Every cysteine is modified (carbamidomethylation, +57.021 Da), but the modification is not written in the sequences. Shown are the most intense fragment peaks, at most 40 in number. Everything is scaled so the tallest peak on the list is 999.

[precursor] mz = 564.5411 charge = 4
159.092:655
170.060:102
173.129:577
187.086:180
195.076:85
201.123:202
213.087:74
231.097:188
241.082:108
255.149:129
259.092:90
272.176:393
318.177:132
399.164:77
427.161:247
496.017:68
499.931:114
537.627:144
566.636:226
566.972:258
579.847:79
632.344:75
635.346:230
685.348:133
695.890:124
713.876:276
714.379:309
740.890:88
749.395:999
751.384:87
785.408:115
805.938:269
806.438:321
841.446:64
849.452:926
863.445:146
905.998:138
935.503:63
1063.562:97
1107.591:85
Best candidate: EEWISLAYRPFLDASRSSK
Confidence in the match: very strong
Mass error: -1.3 ppm; Share of listed intensity explained: 76%; Bond coverage: 9 of 18; Protein: Alpha-1,2-mannosyltransferase ALG9 (ALG9, Q9H6U8); Protein positions: 556-574; Residues the ladder does not order: R9-D13, A14-K19
Explained peaks:
159.092:655 (Imm-W)
170.060:102 (?)
173.129:577 (IS-CO internal)
187.086:180 (?)
195.076:85 (?)
201.123:202 (IS internal)
213.087:74 (?)
231.097:188 (a2)
241.082:108 (b2-H2O)
255.149:129 (?)
259.092:90 (b2)
272.176:393 (?)
318.177:132 (y6++)
399.164:77 (?)
427.161:247 (b3-H2O)
496.017:68 (?)
499.931:114 (y13+++)
537.627:144 (y14+++)
566.636:226 (y15+++)
566.972:258 (y15+++ isotope)
579.847:79 (?)
632.344:75 (y11++)
635.346:230 (y6)
685.348:133 (?)
695.890:124 (?)
713.876:276 (y12++)
714.379:309 (y12++ isotope)
740.890:88 (?)
749.395:999 (y13++)
751.384:87 (?)
785.408:115 (?)
805.938:269 (y14++)
806.438:321 (y14++ isotope)
841.446:64 (?)
849.452:926 (y15++)
863.445:146 (?)
905.998:138 (y16++)
935.503:63 (?)
1063.562:97 (y18++)
1107.591:85 (?)

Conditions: The biological material was derived from Homo sapiens. Conditions of this sample: strain: U2OS; treatment: untreated; time: 0 h; extract: His10-SUMO-2 conjugate purification (denaturing). Cleavage enzyme: trypsin. Precursor fragmentation: HCD.